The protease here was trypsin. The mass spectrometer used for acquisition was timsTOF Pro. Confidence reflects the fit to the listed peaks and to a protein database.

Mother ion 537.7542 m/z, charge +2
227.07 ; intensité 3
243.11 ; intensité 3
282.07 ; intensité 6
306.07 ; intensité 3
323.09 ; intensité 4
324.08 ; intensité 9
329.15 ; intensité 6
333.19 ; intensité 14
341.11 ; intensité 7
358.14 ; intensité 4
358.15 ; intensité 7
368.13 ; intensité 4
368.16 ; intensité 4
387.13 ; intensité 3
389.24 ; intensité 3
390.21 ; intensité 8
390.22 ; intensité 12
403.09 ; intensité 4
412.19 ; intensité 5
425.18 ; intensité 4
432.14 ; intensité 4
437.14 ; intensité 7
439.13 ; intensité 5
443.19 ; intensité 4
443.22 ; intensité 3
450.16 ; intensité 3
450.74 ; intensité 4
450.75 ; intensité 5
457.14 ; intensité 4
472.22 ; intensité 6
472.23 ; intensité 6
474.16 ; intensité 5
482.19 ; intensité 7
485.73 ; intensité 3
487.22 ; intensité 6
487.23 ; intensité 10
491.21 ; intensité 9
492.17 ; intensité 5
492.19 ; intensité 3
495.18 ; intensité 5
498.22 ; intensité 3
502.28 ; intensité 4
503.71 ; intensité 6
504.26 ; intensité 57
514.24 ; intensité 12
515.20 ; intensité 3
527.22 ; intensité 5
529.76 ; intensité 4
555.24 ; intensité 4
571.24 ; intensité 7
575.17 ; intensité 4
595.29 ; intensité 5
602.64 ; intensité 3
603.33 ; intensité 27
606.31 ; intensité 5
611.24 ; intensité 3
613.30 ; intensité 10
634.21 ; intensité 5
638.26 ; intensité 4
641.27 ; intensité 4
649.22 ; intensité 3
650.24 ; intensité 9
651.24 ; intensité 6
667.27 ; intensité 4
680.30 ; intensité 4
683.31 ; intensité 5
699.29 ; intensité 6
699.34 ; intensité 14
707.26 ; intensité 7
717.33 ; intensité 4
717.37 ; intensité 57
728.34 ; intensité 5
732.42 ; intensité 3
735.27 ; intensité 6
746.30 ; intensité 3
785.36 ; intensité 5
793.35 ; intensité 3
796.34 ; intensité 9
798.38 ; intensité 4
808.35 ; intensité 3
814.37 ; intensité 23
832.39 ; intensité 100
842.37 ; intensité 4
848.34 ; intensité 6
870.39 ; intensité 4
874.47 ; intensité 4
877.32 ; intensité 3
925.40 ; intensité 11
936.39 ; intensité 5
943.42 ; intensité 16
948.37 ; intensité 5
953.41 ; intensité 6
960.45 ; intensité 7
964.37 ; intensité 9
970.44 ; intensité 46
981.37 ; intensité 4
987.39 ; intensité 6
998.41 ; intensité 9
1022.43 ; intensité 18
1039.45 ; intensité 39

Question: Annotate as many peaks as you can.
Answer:
y2	333.19
y3	390.22
y4	504.26
y5	603.33
y6	717.37
y7	832.39
y8	960.45
b2	243.11
b3	358.14
b5	571.24
y4-NH3	487.23
y7-H2O	814.37
y8-NH3	943.42
y8-NH3^2+	472.22
b3-NH3	341.11
b6-H2O	667.27
internal DNV	329.15
internal NGW	358.15
internal DNVN	443.19

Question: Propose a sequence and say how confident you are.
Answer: NQDNVNGWK (confidence 99%)

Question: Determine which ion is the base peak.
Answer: Peak at m/z 832.39, assigned y7: the last 7 residues (DNVNGWK), charge 1+.

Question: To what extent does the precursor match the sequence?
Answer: The error is +4.5 ppm, given a calculated m/z of 537.7518.